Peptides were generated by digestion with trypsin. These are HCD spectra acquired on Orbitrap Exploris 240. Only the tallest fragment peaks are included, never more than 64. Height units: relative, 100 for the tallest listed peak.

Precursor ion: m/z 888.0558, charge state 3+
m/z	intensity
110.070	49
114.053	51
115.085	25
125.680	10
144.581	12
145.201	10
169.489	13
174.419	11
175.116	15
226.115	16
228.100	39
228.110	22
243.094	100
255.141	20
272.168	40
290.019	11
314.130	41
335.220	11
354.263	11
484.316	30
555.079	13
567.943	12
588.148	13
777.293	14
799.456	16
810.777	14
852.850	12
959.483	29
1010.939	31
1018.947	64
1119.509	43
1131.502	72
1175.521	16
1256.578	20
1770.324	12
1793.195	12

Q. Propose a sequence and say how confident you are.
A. (+42.01)-AEASPQPGRYFC(+57.02)HC(+57.02)C(+57.02)SVEIVPR
Est. probability: 0.99
Competing matches: none

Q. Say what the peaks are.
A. 110.070: Imm-H, 114.053: b1, 175.116: y1, 226.115: int PQ, 243.094: b2, 255.141: y2-NH3, 272.168: y2, 314.130: b3, 484.316: y4, 799.456: y7, 959.483: y8, 1018.947: y16(2+), 1119.509: y9, 1131.502: y18(2+), 1256.578: y10

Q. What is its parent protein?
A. E3 ubiquitin-protein ligase RNF126 (Rnf126, Q91YL2), residues 2 to 23.

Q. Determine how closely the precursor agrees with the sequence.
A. With a calculated m/z of 888.0702, the error comes to -16.2 ppm.

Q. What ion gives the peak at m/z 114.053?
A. The ion observed at m/z 114.053 is b1. It represents the first residue (A), charge 1+.

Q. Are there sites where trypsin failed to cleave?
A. Yes, 1: after R9.